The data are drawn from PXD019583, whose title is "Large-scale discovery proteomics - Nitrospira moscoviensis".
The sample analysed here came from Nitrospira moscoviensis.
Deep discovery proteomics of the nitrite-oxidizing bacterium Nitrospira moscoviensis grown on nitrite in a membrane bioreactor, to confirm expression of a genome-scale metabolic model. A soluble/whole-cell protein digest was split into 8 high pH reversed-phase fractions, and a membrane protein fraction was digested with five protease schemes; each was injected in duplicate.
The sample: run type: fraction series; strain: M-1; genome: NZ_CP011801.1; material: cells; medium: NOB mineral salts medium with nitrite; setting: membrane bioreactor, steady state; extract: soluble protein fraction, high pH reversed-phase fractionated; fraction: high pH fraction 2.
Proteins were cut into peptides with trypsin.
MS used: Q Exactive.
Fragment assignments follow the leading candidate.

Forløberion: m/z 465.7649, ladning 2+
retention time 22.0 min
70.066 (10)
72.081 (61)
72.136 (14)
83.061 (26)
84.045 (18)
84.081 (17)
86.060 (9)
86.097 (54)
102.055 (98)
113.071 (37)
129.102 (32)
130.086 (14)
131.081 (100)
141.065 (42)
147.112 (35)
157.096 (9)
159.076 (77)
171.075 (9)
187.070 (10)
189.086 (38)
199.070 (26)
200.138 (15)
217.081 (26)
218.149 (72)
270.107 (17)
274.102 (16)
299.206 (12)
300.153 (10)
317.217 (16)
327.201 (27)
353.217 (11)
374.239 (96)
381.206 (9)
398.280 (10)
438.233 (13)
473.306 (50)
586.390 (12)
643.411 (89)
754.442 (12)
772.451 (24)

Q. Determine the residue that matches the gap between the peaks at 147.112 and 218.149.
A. A gap of 71.037 fits alanine (A), residue mass 71.037.

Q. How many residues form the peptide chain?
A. Residues: 10.

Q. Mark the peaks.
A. 147.112 (y1) | 218.149 (y2) | 317.217 (y3) | 374.239 (y4) | 473.306 (y5) | 586.390 (y6) | 643.411 (y7) | 772.451 (y8) | 159.076 (b2) | 129.102 (y1-H2O) | 130.086 (y1-NH3) | 200.138 (y2-H2O) | 299.206 (y3-H2O) | 754.442 (y8-H2O) | 141.065 (b2-H2O) | 270.107 (b3-H2O) | 131.081 (a2) | 157.096 (int. VG) | 187.070 (int. EG) | 189.086 (int. SE-CO) | 199.070 (int. SE-H2O) | 217.081 (int. SE) | 274.102 (int. SEG) | 300.153 (int. EGL) | 327.201 (int. GLVG) | 72.081 (imm V) | 84.045 (imm E-H2O) | 84.081 (imm K-NH3) | 86.097 (imm L/I) | 102.055 (imm E)

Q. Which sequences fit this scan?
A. ASEGLVGVAK, probability 99%

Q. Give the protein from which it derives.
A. Putative Ferredoxin-NADP(+) reductase (NITMOv2_2087, A0A0K2GCC5), residues 357 to 366.

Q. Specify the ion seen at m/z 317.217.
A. Peak m/z 317.217 -> y3: the last 3 residues (VAK), charge 1+.